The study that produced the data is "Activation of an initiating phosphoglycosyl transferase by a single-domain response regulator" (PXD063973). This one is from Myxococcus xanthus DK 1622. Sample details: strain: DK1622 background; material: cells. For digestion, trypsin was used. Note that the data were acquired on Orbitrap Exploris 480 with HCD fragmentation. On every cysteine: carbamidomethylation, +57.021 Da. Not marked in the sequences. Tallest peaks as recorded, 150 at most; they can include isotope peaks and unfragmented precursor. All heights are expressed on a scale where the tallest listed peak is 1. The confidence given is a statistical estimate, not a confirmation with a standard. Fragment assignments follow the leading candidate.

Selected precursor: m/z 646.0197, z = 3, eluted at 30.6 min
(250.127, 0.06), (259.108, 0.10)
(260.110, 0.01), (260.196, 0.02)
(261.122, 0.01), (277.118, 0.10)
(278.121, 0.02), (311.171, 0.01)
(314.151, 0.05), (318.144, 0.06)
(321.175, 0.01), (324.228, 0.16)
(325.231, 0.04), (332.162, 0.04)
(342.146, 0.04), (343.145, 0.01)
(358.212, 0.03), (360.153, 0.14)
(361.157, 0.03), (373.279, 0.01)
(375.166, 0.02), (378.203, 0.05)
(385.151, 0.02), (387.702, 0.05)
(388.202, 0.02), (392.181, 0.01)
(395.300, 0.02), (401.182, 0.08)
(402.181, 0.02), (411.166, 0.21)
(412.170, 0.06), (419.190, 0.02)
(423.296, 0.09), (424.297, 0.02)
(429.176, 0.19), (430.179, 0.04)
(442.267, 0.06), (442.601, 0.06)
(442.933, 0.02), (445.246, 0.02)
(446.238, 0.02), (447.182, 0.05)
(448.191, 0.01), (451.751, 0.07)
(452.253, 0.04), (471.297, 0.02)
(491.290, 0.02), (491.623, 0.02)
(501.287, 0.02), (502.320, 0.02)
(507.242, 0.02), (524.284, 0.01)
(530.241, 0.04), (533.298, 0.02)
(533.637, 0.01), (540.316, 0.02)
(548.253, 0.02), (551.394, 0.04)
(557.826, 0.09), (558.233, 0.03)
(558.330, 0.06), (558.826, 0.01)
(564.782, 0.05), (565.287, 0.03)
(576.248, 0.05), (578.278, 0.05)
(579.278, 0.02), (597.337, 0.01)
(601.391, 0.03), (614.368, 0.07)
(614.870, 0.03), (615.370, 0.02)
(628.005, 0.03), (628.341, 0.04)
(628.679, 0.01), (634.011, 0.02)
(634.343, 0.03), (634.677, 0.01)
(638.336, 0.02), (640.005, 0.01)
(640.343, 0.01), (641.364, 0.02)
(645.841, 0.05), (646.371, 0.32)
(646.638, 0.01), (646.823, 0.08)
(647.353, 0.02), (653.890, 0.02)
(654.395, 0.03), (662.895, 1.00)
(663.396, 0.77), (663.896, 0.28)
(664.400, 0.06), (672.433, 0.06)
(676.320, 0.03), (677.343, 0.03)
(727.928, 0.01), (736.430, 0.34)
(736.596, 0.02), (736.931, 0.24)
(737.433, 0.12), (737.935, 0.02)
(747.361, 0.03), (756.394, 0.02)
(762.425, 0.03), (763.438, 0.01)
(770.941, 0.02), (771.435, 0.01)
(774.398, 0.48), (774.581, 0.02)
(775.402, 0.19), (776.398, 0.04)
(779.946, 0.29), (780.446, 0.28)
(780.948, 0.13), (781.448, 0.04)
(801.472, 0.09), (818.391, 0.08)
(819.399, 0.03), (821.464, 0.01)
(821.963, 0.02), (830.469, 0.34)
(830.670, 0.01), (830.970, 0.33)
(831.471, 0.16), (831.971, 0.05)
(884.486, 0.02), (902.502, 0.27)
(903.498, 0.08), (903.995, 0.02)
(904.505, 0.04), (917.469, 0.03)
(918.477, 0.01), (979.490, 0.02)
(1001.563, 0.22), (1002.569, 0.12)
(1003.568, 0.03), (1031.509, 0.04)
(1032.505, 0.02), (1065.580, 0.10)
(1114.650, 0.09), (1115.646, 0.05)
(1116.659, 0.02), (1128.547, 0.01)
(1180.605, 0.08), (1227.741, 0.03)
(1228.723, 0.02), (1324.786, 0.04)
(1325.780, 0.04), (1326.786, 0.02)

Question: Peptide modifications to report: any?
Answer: No modification to report.

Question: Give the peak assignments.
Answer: {"259.108": "b2-18", "260.110": "b2-18 M+1", "277.118": "b2", "278.121": "b2 M+1", "314.151": "internal-SFP-18", "321.175": "y3", "324.228": "internal-PLI", "325.231": "internal-PLI M+1", "332.162": "internal-SFP", "358.212": "internal-FPL", "360.153": "b3-18", "361.157": "b3-18 M+1", "378.203": "y4", "387.702": "y8^2", "388.202": "y8^2 M+1", "423.296": "internal-PLIV", "424.297": "internal-PLIV M+1", "445.246": "internal-SFPL", "451.751": "y9^2", "452.253": "y9^2 M+1", "471.297": "internal-FPLI", "501.287": "y10^2", "507.242": "y5", "551.394": "internal-PLIVK", "557.826": "y11^2", "558.330": "y11^2 M+1", "578.278": "y6", "579.278": "y6 M+1", "614.368": "y12^2", "614.870": "y12^2 M+1", "615.370": "y12^2 M+2", "653.890": "y13-18^2", "654.395": "y13-18^2 M+1", "662.895": "y13^2", "663.396": "y13^2 M+1", "663.896": "y13^2 M+2", "664.400": "y13^2 M+3", "677.343": "y7", "736.430": "y14^2", "736.931": "y14^2 M+1", "737.433": "y14^2 M+2", "737.935": "y14^2 M+3", "756.394": "y8-18", "770.941": "y15-18^2", "771.435": "y15-18^2 M+1", "774.398": "y8", "775.402": "y8 M+1", "779.946": "y15^2", "780.446": "y15^2 M+1", "780.948": "y15^2 M+2", "781.448": "y15^2 M+3", "821.464": "y16-18^2", "821.963": "y16-17^2", "830.469": "y16^2", "830.970": "y16^2 M+1", "831.471": "y16^2 M+2", "831.971": "y16^2 M+3", "884.486": "y9-18", "902.502": "y9", "903.498": "y9 M+1", "904.505": "y9 M+2", "917.469": "b8-18", "918.477": "b8-18 M+1", "1001.563": "y10", "1002.569": "y10 M+1", "1003.568": "y10 M+2", "1114.650": "y11", "1115.646": "y11 M+1", "1116.659": "y11 M+2", "1227.741": "y12", "1324.786": "y13", "1325.780": "y13 M+1", "1326.786": "y13 M+2"}

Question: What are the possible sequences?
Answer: EFTSFPLIVKPVAEGSSK (99%)
Looks chimeric with: YPNVAAWWER/2 at m/z 646.31, with b2 261.122, b3 375.166, y4 676.320, y5 747.361, y6 818.391, y8 1031.509